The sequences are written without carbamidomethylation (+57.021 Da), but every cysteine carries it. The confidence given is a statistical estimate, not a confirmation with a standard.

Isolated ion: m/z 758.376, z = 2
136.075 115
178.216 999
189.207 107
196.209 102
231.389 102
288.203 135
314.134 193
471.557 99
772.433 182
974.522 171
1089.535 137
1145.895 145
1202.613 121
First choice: SPELDAMAALNDIR (probable, 90%)
PTMs: none | Monoisotopic mass: 1514.7399 Da | Share of listed intensity explained: 36% | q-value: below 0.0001 | From protein: N-chimaerin (CHN1, P15882) | Location: 429-442 | Measured neutral mass: 1514.737 Da
Assigned peaks:
| m/z | ion |
|---|---|
| 288.203 | y2 |
| 314.134 | b3 |
| 772.433 | y7 |
| 974.522 | y9 |
| 1089.535 | y10 |
| 1202.613 | y11 |

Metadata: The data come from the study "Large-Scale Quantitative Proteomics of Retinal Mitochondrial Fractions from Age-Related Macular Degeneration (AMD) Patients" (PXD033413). In terms of species, the sample is from Homo sapiens. Experimental condition: material: retinal pigment epithelium, organelle-enriched fraction; clinical group: no AMD (Minnesota Grading System stage 1). Protein digestion was performed with trypsin. Data were collected on Orbitrap Fusion Lumos.